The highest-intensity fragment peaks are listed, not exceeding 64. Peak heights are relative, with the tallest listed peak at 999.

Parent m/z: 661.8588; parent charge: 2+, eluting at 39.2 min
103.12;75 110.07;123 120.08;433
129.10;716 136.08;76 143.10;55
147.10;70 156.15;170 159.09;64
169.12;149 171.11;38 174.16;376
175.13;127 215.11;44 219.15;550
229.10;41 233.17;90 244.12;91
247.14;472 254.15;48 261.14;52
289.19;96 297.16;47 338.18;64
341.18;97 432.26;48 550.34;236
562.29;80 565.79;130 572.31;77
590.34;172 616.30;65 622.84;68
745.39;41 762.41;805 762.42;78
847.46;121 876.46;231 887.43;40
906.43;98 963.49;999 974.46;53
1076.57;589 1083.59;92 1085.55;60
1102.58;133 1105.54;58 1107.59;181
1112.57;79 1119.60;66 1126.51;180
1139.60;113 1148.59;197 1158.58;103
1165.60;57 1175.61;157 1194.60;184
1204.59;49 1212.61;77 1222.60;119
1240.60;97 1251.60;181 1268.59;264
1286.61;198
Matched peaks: 338.18 is y2; 550.34 is y4; 762.41 is y6; 876.46 is y7; 963.49 is y8; 1076.57 is y9; 247.14 is b2; 1148.59 is b10; 745.39 is y6-NH3; 219.15 is a2; 120.08 is imm(F); 136.08 is imm(Y)
Best hit: VFISNPDLVYR
Conf.: 0.99
Other candidates: none close
Modified residues: none | Molecular formula: C62H95N15O17 | Error: +0.0 ppm | Cleavages seen: 7 of 10 | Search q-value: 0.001 | Precursor neutral mass: 1321.703 Da | Order not fixed by the main ion series: V1-F2, P6-D7, L8-V9

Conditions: The peptides come from proteins digested with trypsin.